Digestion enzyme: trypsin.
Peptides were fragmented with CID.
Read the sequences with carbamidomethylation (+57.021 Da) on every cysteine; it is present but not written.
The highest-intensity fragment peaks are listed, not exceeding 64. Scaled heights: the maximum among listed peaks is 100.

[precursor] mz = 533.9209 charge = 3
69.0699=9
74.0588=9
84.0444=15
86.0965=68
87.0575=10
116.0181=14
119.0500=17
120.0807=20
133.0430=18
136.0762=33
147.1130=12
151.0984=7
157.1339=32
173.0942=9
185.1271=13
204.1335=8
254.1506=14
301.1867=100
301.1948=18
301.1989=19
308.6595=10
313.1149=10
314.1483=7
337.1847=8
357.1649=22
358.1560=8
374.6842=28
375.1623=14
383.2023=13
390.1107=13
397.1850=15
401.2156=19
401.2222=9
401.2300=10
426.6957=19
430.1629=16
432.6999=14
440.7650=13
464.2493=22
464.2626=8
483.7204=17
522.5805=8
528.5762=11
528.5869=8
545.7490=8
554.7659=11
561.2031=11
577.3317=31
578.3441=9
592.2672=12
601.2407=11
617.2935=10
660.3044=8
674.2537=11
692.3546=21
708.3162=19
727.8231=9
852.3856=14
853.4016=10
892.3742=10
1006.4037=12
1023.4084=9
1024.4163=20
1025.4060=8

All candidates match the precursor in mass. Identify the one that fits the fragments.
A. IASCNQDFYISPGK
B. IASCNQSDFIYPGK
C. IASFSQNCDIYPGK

Answer: C (IASFSQNCDIYPGK). Matched ions (b and y): 7 for A, 10 for B and 14 for C.

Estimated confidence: high
Identified fragments: 74.0588 (y1++); 84.0444 (imm Q-NH3); 86.0965 (imm L/I); 120.0807 (imm F); 133.0430 (imm C(cam)); 136.0762 (imm Y); 147.1130 (y1); 151.0984 (y3++); 157.1339 (a2); 185.1271 (b2); 204.1335 (y2); 254.1506 (b3-H2O); 301.1867 (y3); 401.2156 (b4-H2O); 426.6957 (y7++); 464.2493 (y4); 483.7204 (y8++); 577.3317 (y5); 617.2935 (b6-NH3); 692.3546 (y6); 708.3162 (y12++); 852.3856 (y7); 1006.4037 (b9-NH3); 1023.4084 (b9)